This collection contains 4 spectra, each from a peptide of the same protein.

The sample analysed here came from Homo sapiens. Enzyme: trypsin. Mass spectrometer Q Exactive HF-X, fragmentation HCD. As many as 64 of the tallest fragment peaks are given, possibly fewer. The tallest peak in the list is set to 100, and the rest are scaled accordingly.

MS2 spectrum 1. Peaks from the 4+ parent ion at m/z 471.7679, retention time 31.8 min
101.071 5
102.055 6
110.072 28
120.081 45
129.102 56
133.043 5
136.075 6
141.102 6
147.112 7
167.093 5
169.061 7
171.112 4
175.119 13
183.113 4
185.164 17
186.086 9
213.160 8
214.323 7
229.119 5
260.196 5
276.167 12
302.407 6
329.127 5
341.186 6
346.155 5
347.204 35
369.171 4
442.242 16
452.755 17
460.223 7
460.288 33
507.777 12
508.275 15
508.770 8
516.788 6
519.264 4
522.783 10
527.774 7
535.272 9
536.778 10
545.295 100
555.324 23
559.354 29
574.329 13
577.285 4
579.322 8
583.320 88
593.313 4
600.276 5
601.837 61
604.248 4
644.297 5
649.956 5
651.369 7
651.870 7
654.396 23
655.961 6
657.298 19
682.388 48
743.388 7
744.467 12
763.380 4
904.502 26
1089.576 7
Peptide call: RPSEIVIGQC(cam)K(cam)VIATR 0.90
Peaks accounted for: 175.119: y1, 276.167: y2, 347.204: y3, 460.288: y4, 559.354: y5, 744.467: y6, 904.502: y7, 452.755: y7 2+, 516.788: y8 2+, 1089.576: y9, 545.295: y9 2+, 601.837: y10 2+, 651.369: y11 2+, 583.320: b5, 682.388: b6, 507.777: y8-H2O 2+, 508.275: y8-NH3 2+, 536.778: y9-NH3 2+, 555.324: a5, 654.396: a6, 171.112: internal-IG, 185.164: internal-IV-CO, 186.086: internal-GQ, 213.160: internal-IV, 346.155: internal-C(cam)K(cam), 101.071: Imm-Q, 102.055: Imm-E, 133.043: Imm-C(cam), 651.870: y11 2+ isotope

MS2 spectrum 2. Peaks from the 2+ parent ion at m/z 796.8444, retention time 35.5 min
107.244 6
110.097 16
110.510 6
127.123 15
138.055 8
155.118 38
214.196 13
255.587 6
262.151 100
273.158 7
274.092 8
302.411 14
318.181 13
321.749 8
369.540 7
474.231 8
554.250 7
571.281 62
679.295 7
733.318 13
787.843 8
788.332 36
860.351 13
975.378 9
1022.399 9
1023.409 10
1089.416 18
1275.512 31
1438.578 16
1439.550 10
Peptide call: (+26)-KYWNDC(cam)EPPDSR 0.90
Peaks accounted for: 262.151: y2, 474.231: y4, 571.281: y5, 860.351: y7, 975.378: y8, 1089.416: y9, 1275.512: y10, 1438.578: y11, 155.118: b1, 318.181: b2, 733.318: b5, 1022.399: b7, 554.250: y5-NH3, 127.123: a1, 787.843: parent-H2O 2+, 788.332: parent-NH3 2+, 1023.409: b7 isotope

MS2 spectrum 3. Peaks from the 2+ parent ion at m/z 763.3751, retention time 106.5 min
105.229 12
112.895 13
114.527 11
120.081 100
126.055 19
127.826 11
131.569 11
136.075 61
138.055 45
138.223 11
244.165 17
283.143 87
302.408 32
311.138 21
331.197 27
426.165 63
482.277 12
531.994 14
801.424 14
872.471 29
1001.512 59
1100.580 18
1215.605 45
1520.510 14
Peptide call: FYDVEALDLESPK 0.99
Peaks accounted for: 244.165: y2, 331.197: y3, 872.471: y8, 1001.512: y9, 1100.580: y10, 1215.605: y11, 311.138: b2, 426.165: b3, 283.143: a2, 120.081: Imm-F, 136.075: Imm-Y

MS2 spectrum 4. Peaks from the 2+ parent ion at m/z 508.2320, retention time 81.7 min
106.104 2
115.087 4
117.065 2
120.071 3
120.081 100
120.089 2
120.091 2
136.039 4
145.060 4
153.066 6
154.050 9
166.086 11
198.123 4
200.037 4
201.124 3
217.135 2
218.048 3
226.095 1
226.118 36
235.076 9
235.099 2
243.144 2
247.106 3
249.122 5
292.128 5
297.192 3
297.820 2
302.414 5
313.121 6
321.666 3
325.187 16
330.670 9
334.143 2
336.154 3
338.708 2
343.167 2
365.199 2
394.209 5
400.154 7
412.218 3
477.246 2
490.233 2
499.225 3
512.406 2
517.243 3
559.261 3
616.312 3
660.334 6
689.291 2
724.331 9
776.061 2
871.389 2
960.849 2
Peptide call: SGFPQVSM(ox)F 0.99
Peaks accounted for: 166.086: y1, 313.121: y2, 400.154: y3, 499.225: y4, 724.331: y6, 871.389: y7, 145.060: b2, 292.128: b3, 517.243: b5, 616.312: b6, 249.122: y2-CH4SO, 336.154: y3-CH4SO, 660.334: y6-CH4SO, 117.065: a2, 198.123: internal-PQ-CO, 226.118: internal-PQ, 235.076: internal-SM(ox), 325.187: internal-PQV, 334.143: internal-VSM(ox), 412.218: internal-PQVS, 120.081: Imm-F

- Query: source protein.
  Histidine-rich glycoprotein (HRG, P04196).

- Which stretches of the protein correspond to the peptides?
  KYWNDCEPPDSR (84-95), RPSEIVIGQCKVIATR (96-111), FYDVEALDLESPK (223-235), SGFPQVSMF (510-518).

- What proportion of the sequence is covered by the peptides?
  10% coverage, from 50 of 525 residues.